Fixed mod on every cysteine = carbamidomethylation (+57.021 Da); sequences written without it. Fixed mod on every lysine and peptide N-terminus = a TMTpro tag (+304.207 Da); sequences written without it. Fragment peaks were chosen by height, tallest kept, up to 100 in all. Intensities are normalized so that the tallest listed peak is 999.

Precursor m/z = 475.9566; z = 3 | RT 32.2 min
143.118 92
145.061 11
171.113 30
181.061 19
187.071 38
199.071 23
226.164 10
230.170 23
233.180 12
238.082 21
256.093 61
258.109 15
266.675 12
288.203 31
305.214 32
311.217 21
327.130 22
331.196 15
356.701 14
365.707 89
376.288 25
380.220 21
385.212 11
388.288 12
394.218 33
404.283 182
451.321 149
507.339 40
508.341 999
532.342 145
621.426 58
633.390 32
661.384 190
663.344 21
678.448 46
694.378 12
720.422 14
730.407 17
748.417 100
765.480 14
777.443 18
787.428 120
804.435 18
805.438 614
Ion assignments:
mz,ion
451.321,y1
226.164,y1^2
508.341,y2
621.426,y3
311.217,y3^2
678.448,y4
765.480,y5
404.283,b1
532.342,b3
661.384,b4
748.417,b5
805.438,b6
730.407,b5-H2O
787.428,b6-H2O
376.288,a1
633.390,a4
720.422,a5
777.443,a6
143.118,int(GL-CO)
145.061,int(SG)
171.113,int(GL)
187.071,int(GE)
258.109,int(AGE)
305.214,intact tag
Possible sequences:
- VAGESGLGK, confident
Precursor error: -0.3 ppm
Explained intensity: 85%

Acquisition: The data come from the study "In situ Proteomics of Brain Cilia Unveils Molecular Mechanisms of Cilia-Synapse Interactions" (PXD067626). This sample is of Mus musculus origin. Sample details: extract: streptavidin-enriched biotinylated proteins; fraction: fraction 6. The peptides result from digestion with trypsin. Ion dissociation was performed by HCD.